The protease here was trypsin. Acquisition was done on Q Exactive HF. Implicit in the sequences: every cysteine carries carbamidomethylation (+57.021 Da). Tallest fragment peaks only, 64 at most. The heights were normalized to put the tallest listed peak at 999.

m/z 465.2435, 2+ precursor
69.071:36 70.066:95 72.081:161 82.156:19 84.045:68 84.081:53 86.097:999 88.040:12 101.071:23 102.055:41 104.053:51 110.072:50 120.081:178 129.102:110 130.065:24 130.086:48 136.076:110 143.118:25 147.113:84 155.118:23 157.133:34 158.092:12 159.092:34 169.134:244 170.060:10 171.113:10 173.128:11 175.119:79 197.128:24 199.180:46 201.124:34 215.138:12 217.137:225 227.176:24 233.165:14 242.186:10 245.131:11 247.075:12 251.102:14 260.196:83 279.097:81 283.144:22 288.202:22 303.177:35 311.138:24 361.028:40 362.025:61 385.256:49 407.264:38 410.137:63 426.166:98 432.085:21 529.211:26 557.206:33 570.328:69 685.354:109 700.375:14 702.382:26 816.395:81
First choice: LMDYFIK 99%
Chemical formula: C45H68N8O11S; Monoisotopic mass: 928.4728 Da; Bonds covered: 6 of 6; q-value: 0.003; Stretches of unproven order: none
Ion assignments: 84.08 = imm K-NH3, 86.10 = imm L/I, 88.04 = imm D, 104.05 = imm M, 120.08 = imm F, 129.10 = y1-H2O, 130.09 = y1-NH3, 136.08 = imm Y, 147.11 = y1, 217.14 = a2, 242.19 = y2-H2O, 245.13 = b2, 247.08 = int(MD), 251.10 = int(DY-CO), 260.20 = y2, 279.10 = int(DY), 283.14 = int(YF-CO), 311.14 = int(YF), 407.26 = y3, 410.14 = int(MDY), 426.17 = int(DYF), 557.21 = int(MDYF), 570.33 = y4, 685.35 = y5, 816.40 = y6